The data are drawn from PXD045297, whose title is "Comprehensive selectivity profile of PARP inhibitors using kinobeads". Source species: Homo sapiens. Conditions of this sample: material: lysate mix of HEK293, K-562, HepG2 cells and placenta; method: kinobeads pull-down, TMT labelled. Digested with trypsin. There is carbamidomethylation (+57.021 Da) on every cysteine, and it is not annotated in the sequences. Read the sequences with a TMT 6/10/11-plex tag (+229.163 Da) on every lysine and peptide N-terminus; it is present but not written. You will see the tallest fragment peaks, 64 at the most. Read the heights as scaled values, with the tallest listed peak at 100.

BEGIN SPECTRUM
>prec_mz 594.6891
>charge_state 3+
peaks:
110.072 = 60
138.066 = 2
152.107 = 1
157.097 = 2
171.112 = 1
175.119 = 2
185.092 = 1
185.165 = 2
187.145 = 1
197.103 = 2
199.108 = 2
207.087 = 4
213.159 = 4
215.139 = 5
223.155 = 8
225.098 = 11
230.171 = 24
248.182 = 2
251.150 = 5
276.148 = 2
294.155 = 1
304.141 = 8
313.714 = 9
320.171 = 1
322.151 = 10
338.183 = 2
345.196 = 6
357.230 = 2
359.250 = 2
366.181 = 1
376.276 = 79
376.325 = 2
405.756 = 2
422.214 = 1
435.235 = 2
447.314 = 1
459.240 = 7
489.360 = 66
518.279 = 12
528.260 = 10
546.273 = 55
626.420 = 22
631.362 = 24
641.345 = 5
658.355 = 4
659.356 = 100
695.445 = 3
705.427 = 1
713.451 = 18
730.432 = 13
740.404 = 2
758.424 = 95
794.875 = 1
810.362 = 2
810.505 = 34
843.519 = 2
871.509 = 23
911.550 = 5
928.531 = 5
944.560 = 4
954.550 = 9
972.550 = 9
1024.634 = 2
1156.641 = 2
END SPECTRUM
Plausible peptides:
  DNSLVLTPSHIK (very strong, 99%)
Intensity explained: 96%
Bonds covered: 11 of 11
Source protein: Cyclin-dependent kinase 7 (CDK7, P50613)
Organism: Homo sapiens
Peak assignments:
110.072: Imm-H
157.097: internal PS-CO
171.112: internal TP-CO
185.092: internal PS
185.165: internal LV-CO
187.145: internal LT-CO
197.103: internal SH-CO
199.108: internal TP
207.087: internal SH-H2O
213.159: internal LV
215.139: internal LT
223.155: internal HI-CO
225.098: internal SH
230.171: cleaved tag
251.150: internal HI
304.141: internal PSH-H2O
313.714: y3++
320.171: internal SHI-H2O
322.151: internal PSH
338.183: internal SHI
345.196: b1
357.230: y4++
359.250: y1-NH3
376.276: y1
405.756: y5++
435.235: internal PSHI
459.240: b2
489.360: y2
518.279: a3
528.260: b3-H2O
546.273: b3
626.420: y3
631.362: a4
641.345: b4-H2O
659.356: b4
695.445: y4-H2O
713.451: y4
730.432: a5
758.424: b5
810.505: y5
843.519: a6
871.509: b6
911.550: y6
944.560: a7
954.550: b7-H2O
972.550: b7
1024.634: y7
1156.641: b9